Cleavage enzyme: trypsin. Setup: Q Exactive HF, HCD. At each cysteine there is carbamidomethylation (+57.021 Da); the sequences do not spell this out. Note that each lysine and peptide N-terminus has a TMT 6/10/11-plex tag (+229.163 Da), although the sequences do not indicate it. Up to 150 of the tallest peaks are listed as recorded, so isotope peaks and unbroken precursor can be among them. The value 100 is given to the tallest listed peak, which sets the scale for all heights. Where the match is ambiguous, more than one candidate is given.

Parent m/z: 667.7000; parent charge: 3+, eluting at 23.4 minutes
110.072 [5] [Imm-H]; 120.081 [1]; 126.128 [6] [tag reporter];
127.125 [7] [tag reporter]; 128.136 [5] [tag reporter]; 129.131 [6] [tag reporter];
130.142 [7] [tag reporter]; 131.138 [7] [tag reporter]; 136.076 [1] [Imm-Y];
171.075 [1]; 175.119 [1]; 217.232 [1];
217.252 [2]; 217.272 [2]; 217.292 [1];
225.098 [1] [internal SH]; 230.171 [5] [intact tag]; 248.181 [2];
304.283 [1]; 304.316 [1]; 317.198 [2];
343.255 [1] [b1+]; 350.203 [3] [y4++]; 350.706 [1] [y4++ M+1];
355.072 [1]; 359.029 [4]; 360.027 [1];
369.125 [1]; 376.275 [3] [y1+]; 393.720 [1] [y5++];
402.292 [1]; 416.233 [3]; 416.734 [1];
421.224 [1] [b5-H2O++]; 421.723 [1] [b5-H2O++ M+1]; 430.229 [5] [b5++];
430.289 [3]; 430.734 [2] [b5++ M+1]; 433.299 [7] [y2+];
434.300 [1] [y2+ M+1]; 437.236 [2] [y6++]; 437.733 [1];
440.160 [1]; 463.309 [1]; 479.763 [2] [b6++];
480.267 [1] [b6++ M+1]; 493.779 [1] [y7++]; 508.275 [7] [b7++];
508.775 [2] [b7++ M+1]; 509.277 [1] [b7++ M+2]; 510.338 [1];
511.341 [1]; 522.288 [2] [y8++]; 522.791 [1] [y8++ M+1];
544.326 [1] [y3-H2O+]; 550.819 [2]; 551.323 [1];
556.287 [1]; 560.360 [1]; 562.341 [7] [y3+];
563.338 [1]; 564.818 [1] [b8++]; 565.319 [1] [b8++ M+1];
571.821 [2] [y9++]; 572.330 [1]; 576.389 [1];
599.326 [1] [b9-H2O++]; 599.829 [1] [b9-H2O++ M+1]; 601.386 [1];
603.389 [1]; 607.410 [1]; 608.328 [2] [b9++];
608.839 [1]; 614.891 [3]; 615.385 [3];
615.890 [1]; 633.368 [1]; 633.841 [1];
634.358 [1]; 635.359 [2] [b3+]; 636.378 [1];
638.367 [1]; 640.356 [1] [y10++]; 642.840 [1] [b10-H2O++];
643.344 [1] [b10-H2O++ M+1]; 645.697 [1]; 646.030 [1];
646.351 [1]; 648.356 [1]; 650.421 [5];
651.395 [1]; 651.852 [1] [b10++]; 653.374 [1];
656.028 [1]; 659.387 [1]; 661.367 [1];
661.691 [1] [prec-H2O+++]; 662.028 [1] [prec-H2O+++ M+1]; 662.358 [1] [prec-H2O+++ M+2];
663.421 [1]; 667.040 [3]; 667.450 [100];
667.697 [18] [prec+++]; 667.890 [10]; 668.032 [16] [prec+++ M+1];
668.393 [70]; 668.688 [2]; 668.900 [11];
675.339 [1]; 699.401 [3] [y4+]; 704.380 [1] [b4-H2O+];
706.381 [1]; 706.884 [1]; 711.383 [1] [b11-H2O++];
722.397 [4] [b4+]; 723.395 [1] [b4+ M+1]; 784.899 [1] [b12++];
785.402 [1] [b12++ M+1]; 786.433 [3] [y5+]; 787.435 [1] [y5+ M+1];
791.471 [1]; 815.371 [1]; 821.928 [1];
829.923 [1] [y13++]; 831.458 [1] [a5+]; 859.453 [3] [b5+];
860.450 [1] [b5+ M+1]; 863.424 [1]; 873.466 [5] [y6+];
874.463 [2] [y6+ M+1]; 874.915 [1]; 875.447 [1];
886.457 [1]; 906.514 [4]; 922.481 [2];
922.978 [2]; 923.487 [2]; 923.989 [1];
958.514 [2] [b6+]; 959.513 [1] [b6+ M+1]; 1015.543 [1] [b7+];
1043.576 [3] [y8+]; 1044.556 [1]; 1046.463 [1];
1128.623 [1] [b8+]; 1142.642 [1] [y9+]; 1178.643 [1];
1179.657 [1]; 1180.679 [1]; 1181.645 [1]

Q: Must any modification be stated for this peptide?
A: No.

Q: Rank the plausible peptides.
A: IYESHVGISSHEGK
P(correct): 0.99

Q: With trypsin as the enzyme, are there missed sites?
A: It has none.

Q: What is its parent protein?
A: 1,4-alpha-glucan branching enzyme (Gbe1, A0A0G2JTB2), residues 199 to 212.

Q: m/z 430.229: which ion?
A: The signal at m/z 430.229 is annotated b5++: the first 5 residues (IYESH), charge 2+.

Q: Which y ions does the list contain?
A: y1, y2, y3, y4, y5, y6, y7, y8, y9, y10 and y13.